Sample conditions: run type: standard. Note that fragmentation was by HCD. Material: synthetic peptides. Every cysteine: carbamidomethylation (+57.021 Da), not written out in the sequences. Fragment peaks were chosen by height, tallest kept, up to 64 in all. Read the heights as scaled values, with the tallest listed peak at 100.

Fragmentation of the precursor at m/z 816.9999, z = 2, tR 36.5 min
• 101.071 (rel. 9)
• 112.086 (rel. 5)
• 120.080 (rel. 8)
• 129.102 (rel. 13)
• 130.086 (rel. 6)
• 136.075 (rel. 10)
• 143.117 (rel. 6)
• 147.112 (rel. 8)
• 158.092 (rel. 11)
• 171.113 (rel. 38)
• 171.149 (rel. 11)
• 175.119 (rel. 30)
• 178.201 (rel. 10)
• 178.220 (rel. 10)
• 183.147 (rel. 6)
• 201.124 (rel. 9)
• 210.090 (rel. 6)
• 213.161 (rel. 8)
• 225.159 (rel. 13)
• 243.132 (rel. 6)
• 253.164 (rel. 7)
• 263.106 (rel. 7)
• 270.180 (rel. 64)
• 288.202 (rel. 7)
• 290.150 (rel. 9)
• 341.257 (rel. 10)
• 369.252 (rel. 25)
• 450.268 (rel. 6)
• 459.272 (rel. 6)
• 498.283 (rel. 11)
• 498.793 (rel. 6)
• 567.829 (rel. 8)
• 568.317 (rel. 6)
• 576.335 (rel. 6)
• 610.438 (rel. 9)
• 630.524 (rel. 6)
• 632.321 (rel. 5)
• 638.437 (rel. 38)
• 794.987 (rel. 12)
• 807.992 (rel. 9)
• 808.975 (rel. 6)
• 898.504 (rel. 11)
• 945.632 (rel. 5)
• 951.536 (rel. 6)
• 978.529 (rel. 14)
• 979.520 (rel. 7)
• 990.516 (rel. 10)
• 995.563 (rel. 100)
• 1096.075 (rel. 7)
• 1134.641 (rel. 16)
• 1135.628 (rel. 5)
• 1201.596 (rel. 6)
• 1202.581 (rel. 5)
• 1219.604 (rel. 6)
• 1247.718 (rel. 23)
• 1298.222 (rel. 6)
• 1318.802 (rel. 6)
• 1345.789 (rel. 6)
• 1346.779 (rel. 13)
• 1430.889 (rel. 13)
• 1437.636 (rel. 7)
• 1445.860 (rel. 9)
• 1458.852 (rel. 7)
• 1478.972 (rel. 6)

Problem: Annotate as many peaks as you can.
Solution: y1 175.119, y2 288.202, y4 459.272, y8 898.504, y9 995.563, y9²⁺ 498.283, y10²⁺ 576.335, b2 171.113, b3 270.180, b4 369.252, b6 638.437, b9 945.632, b13 1345.789, b14 1458.852, y1-NH3 158.092, y9-NH3 978.529, y10-NH3 1134.641, y10-NH3²⁺ 567.829, y11-NH3 1247.718, y12-NH3 1346.779, y13-NH3 1445.860, a2 143.117, a4 341.257, a6 610.438, a14 1430.889, precursor-H2O²⁺ 807.992, VI internal 213.161, imm Q 101.071, imm R-NH3 112.086

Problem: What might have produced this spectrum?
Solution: VAVVIRPPLTQGNLR (prob. 99%)

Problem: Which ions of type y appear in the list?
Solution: y1, y2, y4, y8, y9 and y10.

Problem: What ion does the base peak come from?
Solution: m/z 995.563 is assigned as y9, that is, the last 9 residues (PPLTQGNLR), charge 1+.

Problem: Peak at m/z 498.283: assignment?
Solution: For m/z 498.283, the assignment is y9²⁺: the last 9 residues (PPLTQGNLR), charge 2+.

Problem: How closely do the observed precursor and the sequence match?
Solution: Computed m/z 816.9990, giving +1.1 ppm error.